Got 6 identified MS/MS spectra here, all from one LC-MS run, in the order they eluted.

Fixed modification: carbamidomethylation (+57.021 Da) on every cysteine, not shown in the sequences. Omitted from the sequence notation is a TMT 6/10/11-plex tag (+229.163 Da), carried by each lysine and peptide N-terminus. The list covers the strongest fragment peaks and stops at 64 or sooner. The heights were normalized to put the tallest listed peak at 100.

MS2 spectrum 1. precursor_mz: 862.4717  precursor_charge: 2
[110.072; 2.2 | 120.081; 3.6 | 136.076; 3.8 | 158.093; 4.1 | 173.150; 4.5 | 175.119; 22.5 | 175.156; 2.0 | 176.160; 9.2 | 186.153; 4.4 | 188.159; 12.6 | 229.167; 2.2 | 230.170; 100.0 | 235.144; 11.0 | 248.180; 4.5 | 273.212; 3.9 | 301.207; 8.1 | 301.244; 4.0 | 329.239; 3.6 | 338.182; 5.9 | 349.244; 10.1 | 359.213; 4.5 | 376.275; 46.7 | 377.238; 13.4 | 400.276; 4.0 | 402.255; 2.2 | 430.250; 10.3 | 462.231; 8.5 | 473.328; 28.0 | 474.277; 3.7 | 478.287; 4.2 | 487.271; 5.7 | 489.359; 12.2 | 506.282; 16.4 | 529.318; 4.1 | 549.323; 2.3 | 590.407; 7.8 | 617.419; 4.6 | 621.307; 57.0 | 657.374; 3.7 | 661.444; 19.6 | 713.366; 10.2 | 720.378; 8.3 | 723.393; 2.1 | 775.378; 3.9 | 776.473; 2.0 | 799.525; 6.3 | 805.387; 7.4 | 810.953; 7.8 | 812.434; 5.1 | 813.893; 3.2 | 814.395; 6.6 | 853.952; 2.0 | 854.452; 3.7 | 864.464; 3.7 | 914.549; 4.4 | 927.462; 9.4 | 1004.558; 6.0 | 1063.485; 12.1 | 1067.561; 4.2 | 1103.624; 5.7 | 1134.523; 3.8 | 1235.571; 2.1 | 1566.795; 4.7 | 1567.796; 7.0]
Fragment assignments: y1 at 376.275; y2 at 489.359; y3 at 590.407; y4 at 661.444; y5 at 776.473; y8 at 1004.558; y9 at 1103.624; b1 at 377.238; b2 at 506.282; b3 at 621.307; b4 at 720.378; b8 at 1063.485; b9 at 1134.523; b10 at 1235.571; a1 at 349.244; a2 at 478.287; precursor-NH3²⁺ at 853.952; imm(F) at 120.081; intact tag at 230.170; precursor-NH3²⁺+i at 854.452
Suggested sequence: FEDVGGNDATLK
How sure: fairly high
Mods: only the fixed ones
Chemical formula: C70[13C]8H124N16[15N]2O25
Bonds covered: 9 of 11
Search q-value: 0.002
Order not shown by the fragments: G5-N7

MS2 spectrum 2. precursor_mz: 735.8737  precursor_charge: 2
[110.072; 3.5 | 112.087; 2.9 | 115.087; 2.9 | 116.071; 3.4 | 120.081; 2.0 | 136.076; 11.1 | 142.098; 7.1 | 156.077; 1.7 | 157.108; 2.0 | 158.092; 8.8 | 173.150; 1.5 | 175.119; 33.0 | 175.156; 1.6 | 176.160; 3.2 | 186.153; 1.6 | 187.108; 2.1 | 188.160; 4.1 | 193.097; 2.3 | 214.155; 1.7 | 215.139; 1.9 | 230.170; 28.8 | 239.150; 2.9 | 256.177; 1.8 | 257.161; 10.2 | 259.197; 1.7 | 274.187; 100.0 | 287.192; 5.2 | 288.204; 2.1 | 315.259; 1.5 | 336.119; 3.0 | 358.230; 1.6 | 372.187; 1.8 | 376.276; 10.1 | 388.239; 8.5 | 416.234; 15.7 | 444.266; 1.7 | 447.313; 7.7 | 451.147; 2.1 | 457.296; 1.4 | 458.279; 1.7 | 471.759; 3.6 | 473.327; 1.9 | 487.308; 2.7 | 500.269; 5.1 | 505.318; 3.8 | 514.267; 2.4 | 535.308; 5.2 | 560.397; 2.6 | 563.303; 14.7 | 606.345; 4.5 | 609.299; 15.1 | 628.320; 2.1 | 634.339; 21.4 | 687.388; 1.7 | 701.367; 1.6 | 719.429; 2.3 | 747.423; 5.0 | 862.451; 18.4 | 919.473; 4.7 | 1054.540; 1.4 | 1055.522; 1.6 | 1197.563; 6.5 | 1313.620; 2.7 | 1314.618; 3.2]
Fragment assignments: y1 at 175.119; y2 at 274.187; y5 at 609.299; y9 at 1055.522; b1 at 287.192; b2 at 416.234; b3 at 563.303; b4 at 634.339; b5 at 747.423; b6 at 862.451; b7 at 919.473; b9 at 1197.563; y1-H2O at 157.108; y1-NH3 at 158.092; y2-H2O at 256.177; y2-NH3 at 257.161; y3-NH3 at 372.187; a1 at 259.197; a2 at 388.239; a3 at 535.308; a4 at 606.345; a5 at 719.429; internal DGY at 336.119; internal DGYD at 451.147; imm(R-NH3) at 112.087; imm(F) at 120.081; imm(Y) at 136.076; intact tag at 230.170
Suggested sequence: GEFAIDGYDVR
How sure: high
Mods: only the fixed ones
Chemical formula: C63[13C]4H100N15[15N]O21
Bonds covered: 9 of 10
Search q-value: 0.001
Order not shown by the fragments: Y8-D9

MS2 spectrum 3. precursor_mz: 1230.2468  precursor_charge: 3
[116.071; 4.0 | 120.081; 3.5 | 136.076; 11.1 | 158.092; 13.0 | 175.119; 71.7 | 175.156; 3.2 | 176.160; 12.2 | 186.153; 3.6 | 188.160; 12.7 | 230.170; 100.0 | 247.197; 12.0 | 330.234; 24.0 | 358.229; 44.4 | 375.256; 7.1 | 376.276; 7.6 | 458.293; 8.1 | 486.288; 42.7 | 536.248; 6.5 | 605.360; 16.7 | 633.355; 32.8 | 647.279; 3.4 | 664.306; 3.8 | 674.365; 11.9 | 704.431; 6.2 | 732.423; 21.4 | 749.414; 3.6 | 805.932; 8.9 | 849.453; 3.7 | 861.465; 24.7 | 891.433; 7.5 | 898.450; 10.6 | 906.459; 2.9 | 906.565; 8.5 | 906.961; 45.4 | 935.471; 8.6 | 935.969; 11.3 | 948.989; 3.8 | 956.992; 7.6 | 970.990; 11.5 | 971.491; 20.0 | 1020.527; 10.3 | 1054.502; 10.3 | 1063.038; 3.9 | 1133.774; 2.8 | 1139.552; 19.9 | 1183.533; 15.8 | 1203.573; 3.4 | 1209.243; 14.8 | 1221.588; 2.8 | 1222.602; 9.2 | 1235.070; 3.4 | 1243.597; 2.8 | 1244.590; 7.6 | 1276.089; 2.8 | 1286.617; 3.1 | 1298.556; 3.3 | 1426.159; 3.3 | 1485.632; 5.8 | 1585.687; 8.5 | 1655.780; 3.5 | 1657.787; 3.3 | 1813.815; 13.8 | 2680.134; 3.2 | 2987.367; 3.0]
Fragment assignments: y1 at 175.119; b1 at 358.229; b2 at 486.288; b3 at 633.355; b4 at 732.423; b5 at 861.465; b7 at 1139.552; b9²⁺ at 805.932; b10²⁺ at 849.453; b11²⁺ at 906.961; b12²⁺ at 935.471; b13²⁺ at 970.990; b14²⁺ at 1020.527; y1-NH3 at 158.092; y4-CH4SO at 536.248; y5-CH4SO at 664.306; y7-CH4SO at 891.433; y9-CH4SO at 1183.533; y10-CH4SO at 1298.556; y12-CH4SO at 1585.687; b11-NH3²⁺ at 898.450; a1 at 330.234; a2 at 458.293; a3 at 605.360; a4 at 704.431; internal DKNS at 674.365; imm(F) at 120.081; imm(Y) at 136.076; intact tag at 230.170; b12²⁺+i at 935.969; b13²⁺+i at 971.491
Suggested sequence: QQFVEYDKNSDGAVTWDEYNIQM[Oxidation]YDR
How sure: high
Mods: oxidation on M23
Chemical formula: C157[13C]8H240N38[15N]2O54S
Bonds covered: 13 of 25
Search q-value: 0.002
Order not shown by the fragments: Y6-D7, K8-N9, T15-D25

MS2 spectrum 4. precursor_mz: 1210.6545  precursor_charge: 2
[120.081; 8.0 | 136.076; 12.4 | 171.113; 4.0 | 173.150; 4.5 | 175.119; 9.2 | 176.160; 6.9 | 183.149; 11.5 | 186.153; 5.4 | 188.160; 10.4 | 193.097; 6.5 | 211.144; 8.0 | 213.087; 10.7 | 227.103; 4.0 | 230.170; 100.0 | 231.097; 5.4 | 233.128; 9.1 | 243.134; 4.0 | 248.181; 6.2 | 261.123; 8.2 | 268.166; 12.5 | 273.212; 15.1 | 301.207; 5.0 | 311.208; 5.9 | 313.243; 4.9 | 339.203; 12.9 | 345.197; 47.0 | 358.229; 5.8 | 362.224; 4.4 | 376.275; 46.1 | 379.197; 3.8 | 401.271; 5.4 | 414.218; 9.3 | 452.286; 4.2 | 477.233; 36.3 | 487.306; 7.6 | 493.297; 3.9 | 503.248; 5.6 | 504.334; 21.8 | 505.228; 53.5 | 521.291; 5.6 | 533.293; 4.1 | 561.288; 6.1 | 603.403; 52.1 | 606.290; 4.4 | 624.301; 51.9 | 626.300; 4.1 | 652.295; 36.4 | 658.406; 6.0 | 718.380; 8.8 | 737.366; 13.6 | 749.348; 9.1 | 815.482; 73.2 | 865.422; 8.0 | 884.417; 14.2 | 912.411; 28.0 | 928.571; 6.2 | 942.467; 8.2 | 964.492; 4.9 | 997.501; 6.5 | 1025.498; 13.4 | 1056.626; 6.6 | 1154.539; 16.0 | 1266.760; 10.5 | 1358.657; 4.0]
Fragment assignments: y1 at 376.275; y2 at 504.334; y3 at 603.403; y5 at 815.482; y6 at 928.571; y8 at 1056.626; y10 at 1266.760; b1 at 345.197; b2 at 505.228; b3 at 652.295; b4 at 749.348; b5 at 912.411; b6 at 1025.498; b7 at 1154.539; y2-NH3 at 487.306; a2 at 477.233; a3 at 624.301; a5 at 884.417; a6 at 997.501; internal LG at 171.113; internal PL-CO at 183.149; internal PL at 211.144; internal PD at 213.087; internal EP at 227.103; internal PY-CO at 233.128; internal LE at 243.134; internal PY at 261.123; internal PLG at 268.166; internal PLGA at 339.203; internal PLGAI at 452.286; internal PYLE at 503.248; imm(F) at 120.081; imm(Y) at 136.076; intact tag at 230.170
Suggested sequence: DCFPYLEPLGAIPDVQK
How sure: high
Mods: only the fixed ones
Chemical formula: C106[13C]8H176N22[15N]2O31S
Bonds covered: 13 of 16
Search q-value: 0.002
Order not shown by the fragments: P8-L9, G10-A11, P13-D14

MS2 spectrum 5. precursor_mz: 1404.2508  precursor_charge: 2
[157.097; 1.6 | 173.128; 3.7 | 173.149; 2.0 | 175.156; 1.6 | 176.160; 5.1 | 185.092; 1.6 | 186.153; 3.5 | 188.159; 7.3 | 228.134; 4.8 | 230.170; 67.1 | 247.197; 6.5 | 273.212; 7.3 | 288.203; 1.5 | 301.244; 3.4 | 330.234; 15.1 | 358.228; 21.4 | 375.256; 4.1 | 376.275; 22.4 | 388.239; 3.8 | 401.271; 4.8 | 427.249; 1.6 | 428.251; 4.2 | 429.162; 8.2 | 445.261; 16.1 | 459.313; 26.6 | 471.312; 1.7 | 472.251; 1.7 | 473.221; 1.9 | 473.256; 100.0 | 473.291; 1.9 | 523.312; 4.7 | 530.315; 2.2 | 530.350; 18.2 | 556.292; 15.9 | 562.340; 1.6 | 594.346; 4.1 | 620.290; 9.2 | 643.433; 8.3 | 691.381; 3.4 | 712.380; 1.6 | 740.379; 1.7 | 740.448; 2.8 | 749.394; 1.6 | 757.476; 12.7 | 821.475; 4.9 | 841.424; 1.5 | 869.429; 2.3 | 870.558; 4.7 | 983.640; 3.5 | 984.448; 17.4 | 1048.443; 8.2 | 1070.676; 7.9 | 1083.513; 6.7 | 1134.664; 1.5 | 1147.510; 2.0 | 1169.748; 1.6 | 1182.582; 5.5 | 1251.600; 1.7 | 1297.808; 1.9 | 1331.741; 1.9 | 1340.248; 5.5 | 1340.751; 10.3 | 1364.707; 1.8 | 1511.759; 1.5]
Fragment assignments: y1 at 376.275; y2 at 523.312; y3 at 594.346; y5 at 821.475; y8 at 1134.664; b1 at 358.228; b2 at 473.256; b3 at 620.290; b7 at 1048.443; b8 at 1147.510; y2-CH4SO at 459.313; y3-CH4SO at 530.350; y4-CH4SO at 643.433; y5-CH4SO at 757.476; y6-CH4SO at 870.558; y7-CH4SO at 983.640; y8-CH4SO at 1070.676; y9-CH4SO at 1169.748; y10-CH4SO at 1297.808; b3-CH4SO at 556.292; b5-CH4SO at 740.379; b7-CH4SO at 984.448; b8-CH4SO at 1083.513; b9-CH4SO at 1182.582; a1 at 330.234; a2 at 445.261; internal VSLQ at 428.251; internal PSED at 429.162; intact tag at 230.170
Suggested sequence: QDM[Oxidation]PSEDVVSLQVSLINLAM[Oxidation]K
How sure: high
Mods: oxidation on M3 and oxidation on M20
Chemical formula: C115[13C]8H209N27[15N]2O40S2
Bonds covered: 10 of 20
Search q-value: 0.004
Order not shown by the fragments: P4-D7, V9-V13, S14-I16, N17-L18

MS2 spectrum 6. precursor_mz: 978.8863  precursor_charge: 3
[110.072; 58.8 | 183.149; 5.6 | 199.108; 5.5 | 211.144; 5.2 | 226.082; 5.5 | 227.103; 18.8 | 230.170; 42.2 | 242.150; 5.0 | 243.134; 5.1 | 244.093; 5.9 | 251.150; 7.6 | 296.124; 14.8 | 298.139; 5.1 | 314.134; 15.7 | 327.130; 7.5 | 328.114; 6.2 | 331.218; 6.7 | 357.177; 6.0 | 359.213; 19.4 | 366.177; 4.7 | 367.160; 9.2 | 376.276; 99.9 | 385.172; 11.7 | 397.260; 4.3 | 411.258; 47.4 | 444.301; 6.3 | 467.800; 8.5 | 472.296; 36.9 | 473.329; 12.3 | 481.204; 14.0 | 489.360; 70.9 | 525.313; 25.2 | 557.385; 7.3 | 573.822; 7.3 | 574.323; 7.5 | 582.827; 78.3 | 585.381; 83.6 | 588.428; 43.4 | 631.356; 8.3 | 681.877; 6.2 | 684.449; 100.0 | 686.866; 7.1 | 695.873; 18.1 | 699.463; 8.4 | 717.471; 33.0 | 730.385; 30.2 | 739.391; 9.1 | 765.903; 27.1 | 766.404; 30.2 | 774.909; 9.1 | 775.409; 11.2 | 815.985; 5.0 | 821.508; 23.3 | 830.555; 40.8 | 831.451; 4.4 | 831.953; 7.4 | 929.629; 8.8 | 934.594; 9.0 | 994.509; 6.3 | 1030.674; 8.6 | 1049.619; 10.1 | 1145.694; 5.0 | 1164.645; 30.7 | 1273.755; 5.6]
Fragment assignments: y1 at 376.276; y2 at 489.360; y3 at 588.428; y4 at 717.471; y5 at 830.555; y6 at 929.629; y7 at 1030.674; y8 at 1145.694; y9 at 1273.755; b1 at 359.213; b2 at 472.296; b3 at 585.381; b4 at 684.449; b5 at 821.508; b5²⁺ at 411.258; b6 at 934.594; b6²⁺ at 467.800; b7 at 1049.619; b7²⁺ at 525.313; b8 at 1164.645; b8²⁺ at 582.827; b9²⁺ at 631.356; b10²⁺ at 695.873; b11²⁺ at 739.391; b12²⁺ at 774.909; b13²⁺ at 831.451; y4-H2O at 699.463; b8-H2O²⁺ at 573.822; b10-H2O²⁺ at 686.866; b11-H2O²⁺ at 730.385; b12-H2O²⁺ at 765.903; b16-H2O²⁺ at 994.509; a1 at 331.218; a2 at 444.301; a3 at 557.385; internal PE-CO at 199.108; internal PE at 227.103; internal IQ at 242.150; internal LE at 243.134; internal QD at 244.093; internal HL at 251.150; internal PES-H2O at 296.124; internal PES at 314.134; internal DDP at 328.114; internal IQD at 357.177; internal HLD at 366.177; internal PESA at 385.172; internal HLDD at 481.204; imm(H) at 110.072; intact tag at 230.170; b8-H2O²⁺+i at 574.323; b12-H2O²⁺+i at 766.404; b12²⁺+i at 775.409; b13²⁺+i at 831.953
Suggested sequence: ELLVHLDDPESAIQDTVLEVLK
How sure: high
Mods: only the fixed ones
Chemical formula: C126[13C]8H222N28[15N]2O42
Bonds covered: 21 of 21
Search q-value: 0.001
Order not shown by the fragments: none

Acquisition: Biological source: Mus musculus. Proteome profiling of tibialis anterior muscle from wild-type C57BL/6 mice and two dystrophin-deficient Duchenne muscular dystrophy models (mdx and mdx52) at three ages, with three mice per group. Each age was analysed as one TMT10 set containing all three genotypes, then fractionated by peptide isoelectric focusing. Recorded for this sample: strain: C57BL/6 background; material: tibialis anterior muscle; health: mixed: healthy and Duchenne muscular dystrophy models; time: 16 weeks of age; multiplexed genotypes: wild type, mdx, mdx52 (3 mice each); fraction: IEF fraction 15. Protease for the digest: trypsin. Instrument and fragmentation method: Q Exactive, HCD.